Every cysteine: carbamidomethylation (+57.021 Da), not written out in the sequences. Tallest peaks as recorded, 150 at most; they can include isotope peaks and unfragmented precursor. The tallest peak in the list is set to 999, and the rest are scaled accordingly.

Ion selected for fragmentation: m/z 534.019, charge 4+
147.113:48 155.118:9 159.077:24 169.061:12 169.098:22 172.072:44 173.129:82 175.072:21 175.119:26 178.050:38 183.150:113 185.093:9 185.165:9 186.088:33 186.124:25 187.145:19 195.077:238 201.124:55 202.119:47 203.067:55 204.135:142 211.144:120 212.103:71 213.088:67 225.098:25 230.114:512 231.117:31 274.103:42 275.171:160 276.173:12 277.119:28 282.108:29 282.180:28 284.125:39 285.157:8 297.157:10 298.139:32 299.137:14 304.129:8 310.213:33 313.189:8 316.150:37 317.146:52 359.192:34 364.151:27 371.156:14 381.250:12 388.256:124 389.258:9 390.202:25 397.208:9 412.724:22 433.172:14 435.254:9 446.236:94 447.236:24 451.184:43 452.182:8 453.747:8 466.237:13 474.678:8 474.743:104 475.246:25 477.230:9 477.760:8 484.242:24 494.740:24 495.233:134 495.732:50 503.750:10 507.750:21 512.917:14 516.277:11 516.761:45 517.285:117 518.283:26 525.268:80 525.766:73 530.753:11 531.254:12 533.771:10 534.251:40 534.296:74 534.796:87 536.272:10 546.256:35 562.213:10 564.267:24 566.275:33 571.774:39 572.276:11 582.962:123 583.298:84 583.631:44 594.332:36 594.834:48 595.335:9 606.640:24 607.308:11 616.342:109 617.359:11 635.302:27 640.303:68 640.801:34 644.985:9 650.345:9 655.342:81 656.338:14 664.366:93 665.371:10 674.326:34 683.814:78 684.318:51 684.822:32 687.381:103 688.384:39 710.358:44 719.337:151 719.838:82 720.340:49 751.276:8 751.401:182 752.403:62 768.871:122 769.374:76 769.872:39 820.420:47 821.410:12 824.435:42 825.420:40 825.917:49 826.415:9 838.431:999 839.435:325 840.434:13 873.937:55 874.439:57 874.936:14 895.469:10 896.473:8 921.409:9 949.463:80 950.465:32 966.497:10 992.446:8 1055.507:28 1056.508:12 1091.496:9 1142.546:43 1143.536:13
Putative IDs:
- LSDAPLVASHSCAHAVAPSSR, 99%
Molecular formula: C89H145N29O30S
Bonds covered: 16 of 20
From protein: Dipeptidase AC, Metallo peptidase, MEROPS family M19 (Pden_1304, A1B1L5)
Measured neutral mass: 2132.047 Da
Order taken from the database: L1-S2, V16-A17, P18-S20
Fragment assignments: 173.13 (a2); 175.12 (y1); 201.12 (b2); 274.10 (internal SDA); 282.18 (internal APL); 284.13 (internal DAP); 298.14 (b3-H2O); 310.21 (internal PLV); 316.15 (b3); 371.16 (internal SDAP); 381.25 (internal APLV); 397.21 (internal DAPL); 412.72 (y8++); 446.24 (y4); 447.24 (y4 13C); 466.24 (b5-H2O); 484.24 (b5); 512.92 (y15+++); 571.77 (y11++); 572.28 (y11++ 13C); 582.96 (y17+++); 583.30 (y17+++ 13C); 583.63 (y17+++ 13C2); 606.64 (y18+++); 616.34 (y6); 640.30 (y12++); 640.80 (y12++ 13C); 644.99 (y19+++); 683.81 (y13++); 684.32 (y13++ 13C); 684.82 (y13++ 13C2); 687.38 (y7); 688.38 (y7 13C); 719.34 (y14++); 719.84 (y14++ 13C); 720.34 (y14++ 13C2); 768.87 (y15++); 769.37 (y15++ 13C); 769.87 (y15++ 13C2); 824.44 (y8); 825.42 (y16++); 825.92 (y16++ 13C); 826.42 (y16++ 13C2); 873.94 (y17++); 874.44 (y17++ 13C); 874.94 (y17++ 13C2); 895.47 (y9); 896.47 (y9 13C); 1055.51 (y10); 1056.51 (y10 13C); 1142.55 (y11)

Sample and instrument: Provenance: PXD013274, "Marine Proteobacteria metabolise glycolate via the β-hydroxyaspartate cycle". Derived from Paracoccus denitrificans PD1222. Conditions of this sample: strain: PD1222; material: cells; time: mid-exponential phase; extract: SDS lysate, tryptic peptides (SP3). The peptides come from proteins digested with trypsin. MS/MS acquired on Q Exactive.